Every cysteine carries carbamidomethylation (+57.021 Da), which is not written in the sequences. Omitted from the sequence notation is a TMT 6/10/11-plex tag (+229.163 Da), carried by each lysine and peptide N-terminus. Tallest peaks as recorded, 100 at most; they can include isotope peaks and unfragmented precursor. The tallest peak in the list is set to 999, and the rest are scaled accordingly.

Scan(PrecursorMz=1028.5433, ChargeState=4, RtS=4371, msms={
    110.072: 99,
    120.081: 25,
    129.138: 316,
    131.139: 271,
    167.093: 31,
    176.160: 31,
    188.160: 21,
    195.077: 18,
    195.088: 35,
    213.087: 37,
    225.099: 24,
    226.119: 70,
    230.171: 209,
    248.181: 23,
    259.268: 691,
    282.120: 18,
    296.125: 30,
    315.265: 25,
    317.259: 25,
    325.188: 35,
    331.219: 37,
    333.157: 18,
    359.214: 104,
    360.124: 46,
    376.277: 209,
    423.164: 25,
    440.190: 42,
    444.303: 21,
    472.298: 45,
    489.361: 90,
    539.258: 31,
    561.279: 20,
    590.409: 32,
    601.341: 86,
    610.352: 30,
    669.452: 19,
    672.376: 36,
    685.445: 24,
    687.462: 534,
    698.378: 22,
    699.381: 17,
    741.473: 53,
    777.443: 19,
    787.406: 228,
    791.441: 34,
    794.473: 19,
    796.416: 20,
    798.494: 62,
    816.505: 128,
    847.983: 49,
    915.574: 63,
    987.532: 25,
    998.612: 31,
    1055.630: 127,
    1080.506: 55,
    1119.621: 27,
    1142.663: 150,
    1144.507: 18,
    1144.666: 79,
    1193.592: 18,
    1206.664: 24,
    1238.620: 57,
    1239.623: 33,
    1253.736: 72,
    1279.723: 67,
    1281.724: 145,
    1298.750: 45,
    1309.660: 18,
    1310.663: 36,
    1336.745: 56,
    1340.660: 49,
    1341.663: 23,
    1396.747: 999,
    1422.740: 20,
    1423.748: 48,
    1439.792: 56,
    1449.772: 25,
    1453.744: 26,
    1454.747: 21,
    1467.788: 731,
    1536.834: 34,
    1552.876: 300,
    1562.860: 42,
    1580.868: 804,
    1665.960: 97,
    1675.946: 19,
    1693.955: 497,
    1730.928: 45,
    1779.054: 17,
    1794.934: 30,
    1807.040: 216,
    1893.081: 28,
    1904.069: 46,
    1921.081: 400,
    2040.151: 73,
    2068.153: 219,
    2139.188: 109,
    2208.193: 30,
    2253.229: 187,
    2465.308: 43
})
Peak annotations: 110.072 imm H, 120.081 imm F, 129.138 reporter ion, 131.139 reporter ion, 167.093 internal GH-CO, 195.088 internal GH, 213.087 internal PD, 225.099 internal HS, 230.171 tag ion, 282.120 internal GHS, 331.219 a1, 333.157 internal NFA, 359.214 b1, 360.124 internal PDM[+15.9949], 376.277 y1, 444.303 a2, 472.298 b2, 489.361 y2, 590.409 y3, 601.341 b3, 610.352 internal DKH, 669.452 y4-H2O, 672.376 b4, 687.462 y4, 787.406 b5, 798.494 y5-H2O, 816.505 y5, 915.574 y6, 998.612 y7-CH4SO, 1055.630 y8-CH4SO, 1119.621 y8, 1142.663 y9-CH4SO, 1144.666 b6, 1206.664 y9, 1253.736 a7, 1279.723 y10-CH4SO, 1281.724 b7, 1336.745 y11-CH4SO, 1396.747 b8, 1439.792 a9, 1449.772 b9-H2O, 1467.788 b9, 1552.876 a10, 1562.860 b10-H2O, 1580.868 b10, 1665.960 a11, 1675.946 b11-H2O, 1693.955 b11, 1779.054 a12, 1794.934 y15-CH4SO, 1807.040 b12, 1893.081 a13, 1904.069 b13-NH3, 1921.081 b13, 2040.151 a14, 2068.153 b14, 2139.188 b15, 2253.229 b16, 2465.308 b18
What it could be:
1) EIEADKHDAIILNFANPDM[+15.9949]VGHSGM[+15.9949]VEPTIK | 99%
Formula: C172[13C]12H295N42[15N]3O56S2
Share of listed intensity explained: 81%
Bond coverage: 25 of 30
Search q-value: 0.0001
Protein's organism: Bacillus subtilis
Stretches of unproven order: P17-D18, M19-H22, G24-M25

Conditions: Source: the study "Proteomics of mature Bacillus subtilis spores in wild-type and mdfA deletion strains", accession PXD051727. The sample was taken from Bacillus subtilis PY79. Conditions of this sample: strain: PY79; material: mature spores; extract: high pH reversed-phase peptide fraction; fraction: 4. The proteins were cleaved with trypsin. Measured on Orbitrap Fusion.